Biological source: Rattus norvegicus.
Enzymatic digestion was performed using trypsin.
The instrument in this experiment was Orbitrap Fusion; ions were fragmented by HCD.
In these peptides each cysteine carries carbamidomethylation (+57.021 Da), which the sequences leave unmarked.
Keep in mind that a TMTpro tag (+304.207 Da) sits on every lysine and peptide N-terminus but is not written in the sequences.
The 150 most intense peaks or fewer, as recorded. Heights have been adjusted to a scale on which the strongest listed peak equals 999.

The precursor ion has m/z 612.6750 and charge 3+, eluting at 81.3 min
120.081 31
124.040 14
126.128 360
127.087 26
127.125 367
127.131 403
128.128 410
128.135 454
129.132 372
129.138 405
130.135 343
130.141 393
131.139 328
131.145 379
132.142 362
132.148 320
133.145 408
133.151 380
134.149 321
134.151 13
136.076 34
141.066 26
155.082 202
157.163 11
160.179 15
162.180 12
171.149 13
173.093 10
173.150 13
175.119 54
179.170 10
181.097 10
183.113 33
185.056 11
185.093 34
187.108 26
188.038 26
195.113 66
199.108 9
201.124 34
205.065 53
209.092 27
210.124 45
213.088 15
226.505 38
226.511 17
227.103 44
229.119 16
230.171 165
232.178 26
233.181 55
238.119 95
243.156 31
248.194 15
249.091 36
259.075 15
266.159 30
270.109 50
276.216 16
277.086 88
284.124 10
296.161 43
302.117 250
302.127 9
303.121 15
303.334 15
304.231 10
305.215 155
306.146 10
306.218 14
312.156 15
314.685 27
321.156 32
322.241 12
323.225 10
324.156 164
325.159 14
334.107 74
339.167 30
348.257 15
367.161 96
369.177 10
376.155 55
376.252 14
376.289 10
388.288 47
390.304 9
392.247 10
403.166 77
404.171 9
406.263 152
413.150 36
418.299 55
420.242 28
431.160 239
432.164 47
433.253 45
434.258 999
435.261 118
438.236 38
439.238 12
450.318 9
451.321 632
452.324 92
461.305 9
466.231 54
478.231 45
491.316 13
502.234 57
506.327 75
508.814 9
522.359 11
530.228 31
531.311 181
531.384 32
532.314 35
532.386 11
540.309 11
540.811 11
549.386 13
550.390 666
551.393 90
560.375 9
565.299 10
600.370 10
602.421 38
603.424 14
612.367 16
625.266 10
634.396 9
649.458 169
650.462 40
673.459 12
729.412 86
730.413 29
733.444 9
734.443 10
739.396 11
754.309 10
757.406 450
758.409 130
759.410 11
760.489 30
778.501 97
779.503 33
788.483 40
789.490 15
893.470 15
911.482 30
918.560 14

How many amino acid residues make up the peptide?
Length: 11 residues.

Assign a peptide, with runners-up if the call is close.
EPPEPGM[Oxidation]EVVK, secure

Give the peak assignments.
mz,ion
451.321,y1 +K
550.390,y2 +V
649.458,y3 +V
778.501,y4 +E
540.309,y7^2 +PGM[Oxidation]
434.258,b1 +E
531.311,b2 +P
757.406,b4 +PE
911.482,b6 +PG
760.489,y4-H2O
918.560,y6-CH4SO
739.396,b4-H2O
893.470,b6-H2O
406.263,a1
600.370,a3
729.412,a4
127.087,PG-CO internal
155.082,PG internal
195.113,PP internal
199.108,PE-CO internal
201.124,EV-CO internal
205.065,GM[Oxidation] internal
209.092,PE-H2O internal
227.103,PE internal
229.119,EV internal
249.091,M[Oxidation]E-CO internal
259.075,M[Oxidation]E-H2O internal
277.086,M[Oxidation]E internal
284.124,EPG internal
302.117,PGM[Oxidation] internal
306.146,PPE-H2O internal
324.156,PPE internal
334.107,GM[Oxidation]E internal
376.155,M[Oxidation]EV internal
431.160,EPGM[Oxidation] internal
478.231,PPEPG internal
530.228,PGM[Oxidation]EV internal
625.266,PPEPGM[Oxidation] internal
305.215,intact tag
126.128,tag reporter
127.125,tag reporter
127.131,tag reporter
128.128,tag reporter
128.135,tag reporter
129.132,tag reporter
129.138,tag reporter
130.135,tag reporter
130.141,tag reporter
131.139,tag reporter
131.145,tag reporter
132.142,tag reporter
132.148,tag reporter
133.145,tag reporter
133.151,tag reporter
134.149,tag reporter
134.151,tag reporter
303.121,PGM[Oxidation] internal iso1
306.218,intact tag iso1
325.159,PPE internal iso1
432.164,EPGM[Oxidation] internal iso1
435.261,b1 iso1
452.324,y1 iso1
532.314,b2 iso1
540.811,y7^2 iso1
551.393,y2 iso1
650.462,y3 iso1
730.413,a4 iso1
758.409,b4 iso1
759.410,b4 iso2
779.503,y4 iso1

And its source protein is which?
Phosphoribosylformylglycinamidine synthase (Pfas, D4AB17), residues 441 to 451.

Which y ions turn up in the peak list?
y1, y2, y3, y4 and y7.

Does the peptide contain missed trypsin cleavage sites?
No.